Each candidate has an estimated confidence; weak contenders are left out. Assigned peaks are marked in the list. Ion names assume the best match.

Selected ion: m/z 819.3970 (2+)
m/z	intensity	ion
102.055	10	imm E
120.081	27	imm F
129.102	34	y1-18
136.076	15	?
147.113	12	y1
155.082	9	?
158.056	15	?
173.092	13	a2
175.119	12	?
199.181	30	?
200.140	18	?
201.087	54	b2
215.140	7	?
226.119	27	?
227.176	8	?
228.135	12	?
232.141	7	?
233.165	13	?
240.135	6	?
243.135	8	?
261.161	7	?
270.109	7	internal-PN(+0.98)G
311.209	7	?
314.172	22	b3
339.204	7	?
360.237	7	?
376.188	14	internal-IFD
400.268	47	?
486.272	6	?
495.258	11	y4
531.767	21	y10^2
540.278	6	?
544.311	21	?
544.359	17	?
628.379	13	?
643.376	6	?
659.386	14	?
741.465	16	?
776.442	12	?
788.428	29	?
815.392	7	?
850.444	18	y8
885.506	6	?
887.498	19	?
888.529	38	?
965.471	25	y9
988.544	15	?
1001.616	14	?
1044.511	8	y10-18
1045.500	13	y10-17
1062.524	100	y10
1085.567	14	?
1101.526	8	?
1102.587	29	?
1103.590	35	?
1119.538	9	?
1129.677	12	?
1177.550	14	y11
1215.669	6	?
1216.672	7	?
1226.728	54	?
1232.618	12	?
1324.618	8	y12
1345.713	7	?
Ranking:
1) AEIFDPN(+0.98)GNALNFSK (confidence 0.98)
Modifications: deamidation on N7
Formula: C73H108N18O25
Error: +3.8 ppm
Backbone bonds with an ion: 8 of 14
Observed mass: 1636.779 Da

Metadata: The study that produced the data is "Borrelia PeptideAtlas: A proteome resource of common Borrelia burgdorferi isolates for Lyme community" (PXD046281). Source organism: Borreliella burgdorferi. Sample details: run type: fraction series; strain: B31-5A4; extract: total proteome, high pH reversed-phase fractionation; fraction: fraction 12.